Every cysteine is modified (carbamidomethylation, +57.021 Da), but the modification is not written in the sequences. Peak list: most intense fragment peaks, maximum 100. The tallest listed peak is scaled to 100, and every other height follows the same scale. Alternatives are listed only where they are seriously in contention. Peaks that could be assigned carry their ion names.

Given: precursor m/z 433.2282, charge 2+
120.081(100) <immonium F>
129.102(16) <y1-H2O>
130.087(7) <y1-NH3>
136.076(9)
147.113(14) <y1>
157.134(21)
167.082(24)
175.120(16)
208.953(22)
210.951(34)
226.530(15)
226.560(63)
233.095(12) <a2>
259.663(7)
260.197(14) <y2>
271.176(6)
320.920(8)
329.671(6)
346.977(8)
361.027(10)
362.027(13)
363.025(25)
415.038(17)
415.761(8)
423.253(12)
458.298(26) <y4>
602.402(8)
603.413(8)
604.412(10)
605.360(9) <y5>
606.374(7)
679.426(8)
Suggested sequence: EMFPTLK
Confidence in the match: high
Modifications: none
Elemental formula: C40H64N8O11S
Calculated mass: 864.4415 Da
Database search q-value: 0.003
Observed mass: 864.442 Da
Order not shown by the fragments: E1-M2, P4-T5

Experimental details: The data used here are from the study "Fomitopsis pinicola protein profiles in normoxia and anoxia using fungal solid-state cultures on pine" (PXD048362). This sample is of Fomitopsis pinicola origin. Proteolysis: trypsin. The experiment used Orbitrap Exploris 480 as its mass spectrometer.